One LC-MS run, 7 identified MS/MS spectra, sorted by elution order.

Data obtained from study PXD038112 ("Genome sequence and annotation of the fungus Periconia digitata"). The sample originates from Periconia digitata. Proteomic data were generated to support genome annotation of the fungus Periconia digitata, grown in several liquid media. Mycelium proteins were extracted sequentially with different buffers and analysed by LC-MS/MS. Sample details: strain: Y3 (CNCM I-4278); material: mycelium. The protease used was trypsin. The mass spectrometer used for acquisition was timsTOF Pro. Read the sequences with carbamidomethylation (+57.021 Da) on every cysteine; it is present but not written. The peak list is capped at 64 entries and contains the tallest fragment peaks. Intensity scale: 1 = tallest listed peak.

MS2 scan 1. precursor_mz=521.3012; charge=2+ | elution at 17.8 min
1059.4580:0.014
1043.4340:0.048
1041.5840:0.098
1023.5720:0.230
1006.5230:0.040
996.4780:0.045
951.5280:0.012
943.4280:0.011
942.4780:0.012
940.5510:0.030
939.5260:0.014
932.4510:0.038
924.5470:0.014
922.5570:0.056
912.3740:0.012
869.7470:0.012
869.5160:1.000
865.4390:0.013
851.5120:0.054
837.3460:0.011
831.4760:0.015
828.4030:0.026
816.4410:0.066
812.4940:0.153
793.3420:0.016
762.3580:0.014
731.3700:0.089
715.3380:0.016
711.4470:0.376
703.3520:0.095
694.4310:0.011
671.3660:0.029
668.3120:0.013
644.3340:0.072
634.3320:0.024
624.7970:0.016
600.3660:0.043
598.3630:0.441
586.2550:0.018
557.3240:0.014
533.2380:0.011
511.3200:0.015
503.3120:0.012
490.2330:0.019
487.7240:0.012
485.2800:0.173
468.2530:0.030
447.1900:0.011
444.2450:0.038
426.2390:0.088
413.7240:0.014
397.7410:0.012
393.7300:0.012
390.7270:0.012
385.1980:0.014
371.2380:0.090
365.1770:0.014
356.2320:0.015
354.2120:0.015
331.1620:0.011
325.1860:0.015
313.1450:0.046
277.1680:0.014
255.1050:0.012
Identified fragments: 869.5160 = y8 | 598.3630 = y5 | 711.4470 = y6 | 485.2800 = y4 | 812.4940 = y7 | 371.2380 = y3 | 851.5120 = y8-H2O | 313.1450 = b4-H2O | 444.2450 = b5 | 468.2530 = y4-NH3 | 940.5510 = y9 | 671.3660 = b7 | 354.2120 = y3-NH3 | 325.1860 = int(INP) | 557.3240 = b6 | 397.7410 = y7-H2O(2+) | 331.1620 = b4
Likeliest peptide: TAGTIINPVR
Estimated confidence: 99%
Next best: none found
Mass error: -9.6 ppm
Source protein: GH16 domain-containing protein (PDIGIT_LOCUS10897, A0A9W4UMK5)

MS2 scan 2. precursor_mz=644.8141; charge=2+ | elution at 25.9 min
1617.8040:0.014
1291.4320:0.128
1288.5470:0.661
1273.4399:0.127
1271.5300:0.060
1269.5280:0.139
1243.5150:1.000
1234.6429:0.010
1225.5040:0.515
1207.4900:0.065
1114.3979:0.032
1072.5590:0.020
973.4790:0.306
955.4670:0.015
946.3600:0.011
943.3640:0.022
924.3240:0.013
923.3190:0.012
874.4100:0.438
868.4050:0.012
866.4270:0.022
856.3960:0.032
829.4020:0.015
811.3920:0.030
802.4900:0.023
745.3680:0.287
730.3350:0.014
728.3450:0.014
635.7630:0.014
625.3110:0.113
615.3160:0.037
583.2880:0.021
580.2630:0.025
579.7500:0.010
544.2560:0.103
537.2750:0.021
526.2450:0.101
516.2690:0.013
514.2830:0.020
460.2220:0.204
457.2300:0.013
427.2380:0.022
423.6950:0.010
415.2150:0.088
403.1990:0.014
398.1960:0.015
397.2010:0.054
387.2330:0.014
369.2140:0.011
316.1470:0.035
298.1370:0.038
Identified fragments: 874.4100 = y8 | 973.4790 = y9 | 745.3680 = y7 | 460.2220 = y5 | 625.3110 = b6-H2O | 544.2560 = b5 | 526.2450 = b5-H2O | 415.2150 = b4 | 397.2010 = b4-H2O | 298.1370 = b3-H2O | 316.1470 = b3 | 856.3960 = y8-H2O | 811.3920 = b7-H2O | 955.4670 = y9-H2O | 829.4020 = b7 | 728.3450 = y7-NH3 | 403.1990 = y4 | 868.4050 = b8-H2O
Likeliest peptide: ESVVEVWGGNGR
Estimated confidence: 99%
Next best: none found
Mass error: -5.5 ppm
Source protein: Actin (PDIGIT_LOCUS11971, A0A9W4UMS0)

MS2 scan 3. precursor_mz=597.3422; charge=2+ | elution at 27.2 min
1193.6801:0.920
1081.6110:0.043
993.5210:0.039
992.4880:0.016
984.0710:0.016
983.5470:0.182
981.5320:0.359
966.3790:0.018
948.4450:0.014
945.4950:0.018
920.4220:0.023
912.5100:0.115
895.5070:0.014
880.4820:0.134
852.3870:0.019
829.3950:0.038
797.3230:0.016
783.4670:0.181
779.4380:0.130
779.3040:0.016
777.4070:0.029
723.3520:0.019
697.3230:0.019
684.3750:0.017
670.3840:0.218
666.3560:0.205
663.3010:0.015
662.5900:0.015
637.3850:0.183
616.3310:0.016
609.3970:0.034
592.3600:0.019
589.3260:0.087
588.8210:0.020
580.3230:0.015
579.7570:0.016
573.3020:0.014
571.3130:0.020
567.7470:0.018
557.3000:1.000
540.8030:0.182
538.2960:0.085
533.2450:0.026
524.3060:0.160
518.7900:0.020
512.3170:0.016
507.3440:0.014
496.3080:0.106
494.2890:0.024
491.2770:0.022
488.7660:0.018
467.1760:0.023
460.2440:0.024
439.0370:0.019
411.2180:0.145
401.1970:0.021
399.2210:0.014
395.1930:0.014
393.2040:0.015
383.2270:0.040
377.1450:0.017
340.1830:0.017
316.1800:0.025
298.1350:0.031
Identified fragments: 557.3000 = y5 | 1193.6801 = prec | 670.3840 = y6 | 637.3850 = b6 | 983.5470 = y9 | 540.8030 = y10(2+) | 783.4670 = y7 | 524.3060 = b5 | 411.2180 = b4 | 912.5100 = y8 | 496.3080 = a5 | 383.2270 = a4 | 609.3970 = a6 | 298.1350 = int(PAE) | 460.2440 = y4
Likeliest peptide: LPAELIPPSTR
Estimated confidence: 99%
Next best: none found
Mass error: -9.8 ppm
Source protein: Actin cytoskeleton-regulatory complex protein PAN1 (PDIGIT_LOCUS14831, A0A9W4XWY8)

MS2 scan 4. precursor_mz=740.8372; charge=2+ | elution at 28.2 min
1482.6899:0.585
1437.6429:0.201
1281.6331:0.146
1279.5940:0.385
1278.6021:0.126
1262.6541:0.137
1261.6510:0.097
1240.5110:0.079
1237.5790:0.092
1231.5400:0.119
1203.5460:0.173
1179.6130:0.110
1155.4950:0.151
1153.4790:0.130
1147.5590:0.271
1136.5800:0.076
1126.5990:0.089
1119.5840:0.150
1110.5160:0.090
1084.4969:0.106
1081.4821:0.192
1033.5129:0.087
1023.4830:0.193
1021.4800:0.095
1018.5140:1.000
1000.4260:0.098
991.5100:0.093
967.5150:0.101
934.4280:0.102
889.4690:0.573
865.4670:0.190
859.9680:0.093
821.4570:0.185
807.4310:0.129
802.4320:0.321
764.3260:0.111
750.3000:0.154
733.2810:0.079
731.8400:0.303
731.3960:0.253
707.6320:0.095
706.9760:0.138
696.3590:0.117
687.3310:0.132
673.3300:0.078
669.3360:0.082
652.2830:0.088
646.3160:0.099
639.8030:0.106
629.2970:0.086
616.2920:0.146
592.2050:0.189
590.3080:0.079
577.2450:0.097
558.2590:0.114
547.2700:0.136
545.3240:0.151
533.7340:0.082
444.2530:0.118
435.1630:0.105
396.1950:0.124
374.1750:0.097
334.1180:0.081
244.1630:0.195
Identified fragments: 1018.5140 = y9 | 889.4690 = y8 | 802.4320 = y7 | 731.8400 = prec-H2O(2+) | 1147.5590 = y10 | 731.3960 = y6 | 244.1630 = y2 | 592.2050 = b5 | 545.3240 = y5 | 1278.6021 = y11 | 639.8030 = y11(2+) | 334.1180 = b3
Likeliest peptide: MAMEESAWTTVPK
Estimated confidence: 99%
Next best: none found
Mass error: -9.4 ppm
Source protein: Uncharacterized protein (PDIGIT_LOCUS565, A0A9W4XD78)

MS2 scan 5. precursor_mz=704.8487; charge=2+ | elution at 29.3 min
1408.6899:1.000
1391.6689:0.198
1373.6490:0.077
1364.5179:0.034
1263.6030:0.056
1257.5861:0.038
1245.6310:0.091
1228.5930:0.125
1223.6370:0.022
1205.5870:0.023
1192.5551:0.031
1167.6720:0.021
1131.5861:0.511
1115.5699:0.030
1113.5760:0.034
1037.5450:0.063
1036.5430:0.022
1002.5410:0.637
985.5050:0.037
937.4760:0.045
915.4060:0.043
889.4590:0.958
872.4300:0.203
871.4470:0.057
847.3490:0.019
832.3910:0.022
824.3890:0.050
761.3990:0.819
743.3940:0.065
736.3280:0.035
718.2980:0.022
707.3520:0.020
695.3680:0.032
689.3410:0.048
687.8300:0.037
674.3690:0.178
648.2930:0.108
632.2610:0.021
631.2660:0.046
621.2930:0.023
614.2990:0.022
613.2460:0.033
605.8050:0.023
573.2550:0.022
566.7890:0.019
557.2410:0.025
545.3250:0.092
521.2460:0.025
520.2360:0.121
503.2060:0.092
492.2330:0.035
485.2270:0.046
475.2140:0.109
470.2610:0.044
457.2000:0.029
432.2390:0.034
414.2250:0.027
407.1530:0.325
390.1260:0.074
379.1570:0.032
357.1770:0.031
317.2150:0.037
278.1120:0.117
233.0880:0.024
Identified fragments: 1408.6899 = prec | 889.4590 = y8 | 761.3990 = y7 | 1002.5410 = y9 | 1131.5861 = y10 | 407.1530 = b3 | 872.4300 = y8-NH3 | 674.3690 = y6 | 1228.5930 = y11-NH3 | 520.2360 = b4 | 278.1120 = b2 | 648.2930 = b5 | 545.3250 = y5 | 503.2060 = b4-NH3 | 1245.6310 = y11 | 390.1260 = b3-NH3 | 743.3940 = y7-H2O | 871.4470 = y8-H2O | 631.2660 = b5-NH3 | 317.2150 = y3 | 985.5050 = y9-NH3 | 1113.5760 = y10-H2O | 432.2390 = y4 | 379.1570 = a3 | 357.1770 = int(NEL) | 718.2980 = b6-NH3 | 847.3490 = b7-NH3
Likeliest peptide: YNELQSELDGLK
Estimated confidence: 99%
Next best: none found
Mass error: -3.8 ppm
Source protein: Nuclear segregation protein (PDIGIT_LOCUS7696, A0A9W4UHY6)

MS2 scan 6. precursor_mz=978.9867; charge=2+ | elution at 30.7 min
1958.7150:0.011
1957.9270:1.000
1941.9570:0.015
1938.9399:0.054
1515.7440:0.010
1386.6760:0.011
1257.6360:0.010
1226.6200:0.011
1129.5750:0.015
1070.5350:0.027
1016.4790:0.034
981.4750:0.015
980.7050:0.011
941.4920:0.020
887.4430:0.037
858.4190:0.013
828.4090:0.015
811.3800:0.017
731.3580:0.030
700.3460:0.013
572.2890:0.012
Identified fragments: 887.4430 = y9 | 1016.4790 = y10 | 731.3580 = y7 | 1070.5350 = b9 | 941.4920 = b8 | 811.3800 = b7-NH3 | 1129.5750 = y11 | 828.4090 = b7 | 700.3460 = b6 | 572.2890 = b5 | 1226.6200 = b11 | 1257.6360 = y12
Likeliest peptide: IESLEQQLEGVDTEAPAK
Estimated confidence: 90%
Next best: none found
Mass error: -5.1 ppm
Source protein: Myosin class II heavy chain (PDIGIT_LOCUS928, A0A9W4U591)

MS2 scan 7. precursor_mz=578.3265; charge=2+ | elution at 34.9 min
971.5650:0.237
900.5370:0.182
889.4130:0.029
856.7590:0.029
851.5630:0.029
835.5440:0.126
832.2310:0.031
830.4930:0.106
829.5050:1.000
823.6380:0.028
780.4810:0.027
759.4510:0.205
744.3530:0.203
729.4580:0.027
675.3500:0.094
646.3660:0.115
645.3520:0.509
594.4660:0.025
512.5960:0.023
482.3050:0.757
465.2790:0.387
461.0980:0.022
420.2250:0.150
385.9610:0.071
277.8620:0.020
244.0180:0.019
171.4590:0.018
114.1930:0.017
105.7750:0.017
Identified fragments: 829.5050 = y7 | 482.3050 = y4 | 465.2790 = y4-NH3 | 971.5650 = y9 | 900.5370 = y8
Likeliest peptide: [+42.0106]-AAAAAIYPPLR
Estimated confidence: 90%
Next best: none found
Mass error: -5.5 ppm
Source protein: Phosphomannomutase (PDIGIT_LOCUS14686, A0A9W4UU44)